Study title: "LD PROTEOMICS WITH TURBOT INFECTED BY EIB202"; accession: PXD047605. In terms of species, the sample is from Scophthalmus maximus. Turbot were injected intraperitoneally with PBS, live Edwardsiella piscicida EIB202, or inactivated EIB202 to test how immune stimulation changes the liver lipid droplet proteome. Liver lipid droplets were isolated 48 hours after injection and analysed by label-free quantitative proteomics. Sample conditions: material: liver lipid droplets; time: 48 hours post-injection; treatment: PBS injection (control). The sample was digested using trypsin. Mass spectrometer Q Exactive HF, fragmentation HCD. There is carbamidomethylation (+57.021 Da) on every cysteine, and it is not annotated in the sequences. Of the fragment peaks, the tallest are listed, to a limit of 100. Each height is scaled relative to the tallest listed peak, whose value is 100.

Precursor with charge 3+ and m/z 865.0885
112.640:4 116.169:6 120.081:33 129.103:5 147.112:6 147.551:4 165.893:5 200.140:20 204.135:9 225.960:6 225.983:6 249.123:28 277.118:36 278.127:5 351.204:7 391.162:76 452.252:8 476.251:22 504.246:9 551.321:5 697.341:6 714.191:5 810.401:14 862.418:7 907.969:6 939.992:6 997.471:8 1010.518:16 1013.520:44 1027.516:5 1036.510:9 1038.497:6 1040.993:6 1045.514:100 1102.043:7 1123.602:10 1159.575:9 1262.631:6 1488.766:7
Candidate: FENIPDM[Oxidation]LELDHLTVSGDVTFGK - 0.99
Precursor mass error: +0.7 ppm
Intensity explained: 69%
Backbone bonds with an ion: 12 of 22
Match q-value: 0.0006
Observed mass: 2592.244 Da
Fragment ions: F immonium 120.081 | y1-18 129.103 | y1 147.112 | y2 204.135 | a2 249.123 | b2 277.118 | y3 351.204 | b3 391.162 | y4 452.252 | a4 476.251 | b4 504.246 | y5 551.321 | y8 810.401 | y10 1010.518 | y19-18(2+) 1036.510 | y19(2+) 1045.514 | y11 1123.602 | y14 1488.766